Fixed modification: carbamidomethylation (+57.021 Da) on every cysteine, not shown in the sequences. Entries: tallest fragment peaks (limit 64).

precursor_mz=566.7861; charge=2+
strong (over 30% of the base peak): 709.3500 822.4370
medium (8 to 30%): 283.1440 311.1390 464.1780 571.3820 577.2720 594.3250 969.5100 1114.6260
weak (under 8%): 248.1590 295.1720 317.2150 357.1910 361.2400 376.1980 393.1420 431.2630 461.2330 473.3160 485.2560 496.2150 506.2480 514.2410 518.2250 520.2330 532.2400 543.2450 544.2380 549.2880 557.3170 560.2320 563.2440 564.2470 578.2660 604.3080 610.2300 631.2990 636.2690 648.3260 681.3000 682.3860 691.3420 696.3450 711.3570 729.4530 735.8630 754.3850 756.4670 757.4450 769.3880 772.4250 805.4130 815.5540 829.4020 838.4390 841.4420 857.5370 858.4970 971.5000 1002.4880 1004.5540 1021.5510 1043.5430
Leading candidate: YFIDYNAVK
Confidence: high
Modifications: none
Monoisotopic mass: 1131.5601 Da
Error: -2.1 ppm
Matched intensity: 63%
Bonds covered: 6 of 8
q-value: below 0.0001
Protein's organism: Flavobacterium johnsoniae
Neutral mass: 1131.558 Da
Residues the ladder does not order: A7-K9
Fragment matches:
317.2150	y3 +AVK
431.2630	y4 +N
594.3250	y5 +Y
709.3500	y6 +D
822.4370	y7 +I
969.5100	y8 +F
485.2560	y8^2
311.1390	b2 +YF
691.3420	y6-H2O
805.4130	y7-NH3
283.1440	a2
393.1420	int. DYN
464.1780	int. DYNA

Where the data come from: The sample was taken from Flavobacterium johnsoniae. The digesting enzyme was trypsin. The data come from timsTOF Pro.